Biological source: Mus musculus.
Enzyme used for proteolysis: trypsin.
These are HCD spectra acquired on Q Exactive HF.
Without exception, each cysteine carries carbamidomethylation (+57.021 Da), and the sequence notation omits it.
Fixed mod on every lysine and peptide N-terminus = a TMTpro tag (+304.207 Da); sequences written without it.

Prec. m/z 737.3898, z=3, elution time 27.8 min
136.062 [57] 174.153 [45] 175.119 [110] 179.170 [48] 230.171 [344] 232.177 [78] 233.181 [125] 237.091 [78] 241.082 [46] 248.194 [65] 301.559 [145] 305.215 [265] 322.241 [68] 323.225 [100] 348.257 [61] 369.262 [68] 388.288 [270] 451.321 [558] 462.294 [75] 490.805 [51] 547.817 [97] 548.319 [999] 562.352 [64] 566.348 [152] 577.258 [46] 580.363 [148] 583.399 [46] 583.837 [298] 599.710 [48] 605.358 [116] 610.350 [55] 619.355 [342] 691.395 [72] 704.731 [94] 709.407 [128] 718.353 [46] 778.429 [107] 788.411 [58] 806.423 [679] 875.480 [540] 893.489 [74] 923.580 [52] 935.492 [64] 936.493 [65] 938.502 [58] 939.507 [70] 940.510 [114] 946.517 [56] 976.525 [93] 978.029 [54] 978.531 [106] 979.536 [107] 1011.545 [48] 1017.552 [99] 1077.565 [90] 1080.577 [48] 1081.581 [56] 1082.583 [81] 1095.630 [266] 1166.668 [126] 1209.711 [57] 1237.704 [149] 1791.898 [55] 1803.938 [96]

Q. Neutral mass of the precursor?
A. Mass (neutral) 2209.148 Da, computed as (m/z − 1.00728) × 3.

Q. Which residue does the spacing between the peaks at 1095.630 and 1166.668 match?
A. The match is alanine (A): gap 71.038, residue mass 71.037.

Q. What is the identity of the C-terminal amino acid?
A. Lysine, i.e. K.

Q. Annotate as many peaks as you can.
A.
451.321: y1 +K
580.363: y2 +E
709.407: y3 +E
369.262: b1++ +K
923.580: b3 +GE
462.294: b3++
490.805: b4++ +G
1095.630: b5 +D
548.319: b5++
1166.668: b6 +A
583.837: b6++
1237.704: b7 +A
619.355: b7++
562.352: y2-H2O
691.395: y3-H2O
778.429: y4-H3PO4
875.480: y5-H3PO4
946.517: y6-H3PO4
1017.552: y7-H3PO4
610.350: b7-H2O++
1209.711: a7
704.731: parent-H3PO4+++
305.215: tag ion

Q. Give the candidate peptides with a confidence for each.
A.
* KGEGDAAPS(+79.97)EEK [almost certain, 99%]

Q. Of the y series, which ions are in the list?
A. y1, y2 and y3.

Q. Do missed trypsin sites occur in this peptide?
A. Yes, 1: after K1.

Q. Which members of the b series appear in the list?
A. b1, b3, b4, b5, b6 and b7.

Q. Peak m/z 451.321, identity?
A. m/z 451.321, ion y1, the last residue (K), charge 1+.